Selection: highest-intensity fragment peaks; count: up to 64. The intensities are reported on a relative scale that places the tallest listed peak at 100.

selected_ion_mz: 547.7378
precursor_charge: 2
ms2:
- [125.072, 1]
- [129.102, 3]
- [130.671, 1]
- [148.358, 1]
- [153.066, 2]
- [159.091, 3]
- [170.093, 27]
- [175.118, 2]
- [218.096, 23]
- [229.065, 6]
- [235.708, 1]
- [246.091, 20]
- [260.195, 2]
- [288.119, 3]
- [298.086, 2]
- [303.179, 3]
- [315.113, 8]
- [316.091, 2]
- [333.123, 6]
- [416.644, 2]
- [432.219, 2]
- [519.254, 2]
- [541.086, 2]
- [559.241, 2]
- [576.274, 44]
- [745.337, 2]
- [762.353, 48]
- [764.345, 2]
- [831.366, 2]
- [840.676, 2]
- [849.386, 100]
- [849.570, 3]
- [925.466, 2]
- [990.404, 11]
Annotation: {"175.118": "y1 +R", "303.179": "y3 +GA", "432.219": "y4 +E", "519.254": "y5 +S", "576.274": "y6 +G", "762.353": "y7 +W", "849.386": "y8 +S", "246.091": "b2 +NM", "333.123": "b3 +S", "229.065": "b2-NH3", "315.113": "b3-H2O", "218.096": "a2", "159.091": "immonium W"}
Proposed sequence: NMSWGSEGAR
ID confidence: confident
Modifications: none
Elemental formula: C44H67N15O16S
Monoisotopic mass: 1093.4611 Da
Mass error: -0.0 ppm
Matched intensity: 78%
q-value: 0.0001
Precursor neutral mass: 1093.461 Da

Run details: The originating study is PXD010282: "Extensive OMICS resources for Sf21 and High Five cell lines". Species listed for the study: Spodoptera frugiperda and Trichoplusia ni. Experimental condition: strain: High Five; material: cells; extract: tryptic peptides, high pH reversed-phase prefractionated; method: MaxQuant Andromeda peak list, HCD FTMS. Protease for the digest: trypsin. Note that fragments of known charge are reported as if singly charged.